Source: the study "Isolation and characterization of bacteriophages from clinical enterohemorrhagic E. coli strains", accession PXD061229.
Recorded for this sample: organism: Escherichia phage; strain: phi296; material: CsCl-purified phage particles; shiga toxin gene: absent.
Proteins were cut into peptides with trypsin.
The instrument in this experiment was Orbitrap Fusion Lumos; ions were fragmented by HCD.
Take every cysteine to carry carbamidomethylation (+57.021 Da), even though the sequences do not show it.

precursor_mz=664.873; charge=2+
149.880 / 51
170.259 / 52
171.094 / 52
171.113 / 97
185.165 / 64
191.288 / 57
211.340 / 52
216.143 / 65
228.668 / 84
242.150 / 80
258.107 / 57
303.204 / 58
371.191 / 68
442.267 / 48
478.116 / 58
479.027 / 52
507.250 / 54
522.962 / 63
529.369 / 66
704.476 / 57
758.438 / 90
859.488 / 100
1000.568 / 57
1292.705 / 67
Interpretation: IGAEVTGGDILVGK
Probability correct: 99%
Calculated monoisotopic mass: 1327.7347 Da
Intensity explained: 40%
Bonds covered: 7 of 13
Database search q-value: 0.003
Stretches of unproven order: I1-G2, G7-D9, V12-K14
Assigned peaks: 303.20 (y3 +VGK), 529.37 (y5 +IL), 758.44 (y8 +GGD), 859.49 (y9 +T), 171.11 (b2 +IG), 242.15 (b3 +A), 371.19 (b4 +E), 258.11 (GAE internal)